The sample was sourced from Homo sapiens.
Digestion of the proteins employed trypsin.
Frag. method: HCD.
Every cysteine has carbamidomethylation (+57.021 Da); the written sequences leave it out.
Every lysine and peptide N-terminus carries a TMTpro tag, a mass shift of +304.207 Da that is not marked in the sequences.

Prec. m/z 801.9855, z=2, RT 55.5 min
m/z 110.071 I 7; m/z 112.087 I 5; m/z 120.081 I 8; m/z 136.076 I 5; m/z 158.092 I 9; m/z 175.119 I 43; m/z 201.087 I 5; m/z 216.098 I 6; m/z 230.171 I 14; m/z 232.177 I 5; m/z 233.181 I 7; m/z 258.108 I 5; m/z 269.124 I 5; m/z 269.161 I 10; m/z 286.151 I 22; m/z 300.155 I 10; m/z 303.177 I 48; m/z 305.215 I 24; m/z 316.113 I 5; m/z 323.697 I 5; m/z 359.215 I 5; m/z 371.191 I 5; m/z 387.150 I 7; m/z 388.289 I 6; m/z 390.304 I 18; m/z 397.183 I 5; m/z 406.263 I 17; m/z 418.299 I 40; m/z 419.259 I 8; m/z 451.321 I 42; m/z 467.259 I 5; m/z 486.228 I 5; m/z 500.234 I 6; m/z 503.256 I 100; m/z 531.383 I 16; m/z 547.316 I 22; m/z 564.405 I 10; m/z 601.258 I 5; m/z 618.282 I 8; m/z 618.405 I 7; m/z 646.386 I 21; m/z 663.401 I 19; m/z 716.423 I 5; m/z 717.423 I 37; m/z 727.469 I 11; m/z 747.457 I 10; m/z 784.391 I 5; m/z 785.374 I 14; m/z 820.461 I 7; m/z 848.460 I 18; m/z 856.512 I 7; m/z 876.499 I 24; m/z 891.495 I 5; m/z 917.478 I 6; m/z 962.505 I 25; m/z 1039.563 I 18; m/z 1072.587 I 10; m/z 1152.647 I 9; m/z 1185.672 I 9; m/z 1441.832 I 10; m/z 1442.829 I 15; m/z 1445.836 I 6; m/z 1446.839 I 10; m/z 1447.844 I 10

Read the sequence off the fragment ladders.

Charge 2+ and m/z 801.9855 put the neutral mass of the precursor at 1601.956 Da.

From a start of water plus a proton (19.018), the y ions read from the C-terminal end:
y1 451.321: +432.303 = K(+304.21)
y2 564.405: +113.084 = L/I
y3 727.469: +163.064 = Y
y4 856.512: +129.043 = E
y6 1072.587: +216.075 = a gap that fits D + T, or E + S (order open)
y7 1185.672: +113.085 = L/I
From the last y ion to the intact peptide (MH+): 417.29 = L/I with the terminal +304.21

b series, read from the N-terminus, beginning at a proton (1.007):
b1 418.299: +417.292 = L/I with the terminal +304.21
b2 531.383: +113.084 = L/I
b4 747.457: +216.074 = a gap that fits D + T, or E + S (order open)
b5 876.499: +129.042 = E
b6 1039.563: +163.064 = Y
b7 1152.647: +113.084 = L/I
Going from the last b ion to the whole peptide (MH+ minus water): 432.31 = K(+304.21)

Putting the steps together: LL<216.074>EYLK. This is not a full sequence. Leu and Ile weigh the same, so both are written L.

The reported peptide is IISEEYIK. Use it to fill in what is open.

216.074 Da is SE, whose residues add up to 216.075.
Whole peptide: calculated 1601.953 Da, measured 1601.956.

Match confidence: very high
Fragment assignments:
451.321 → y1+
564.405 → y2+
727.469 → y3+
856.512 → y4+
1072.587 → y6+
1185.672 → y7+
418.299 → b1+
531.383 → b2+
747.457 → b4+
876.499 → b5+
1039.563 → b6+
1152.647 → b7+
390.304 → a1+
136.076 → Imm-Y
305.215 → tag ion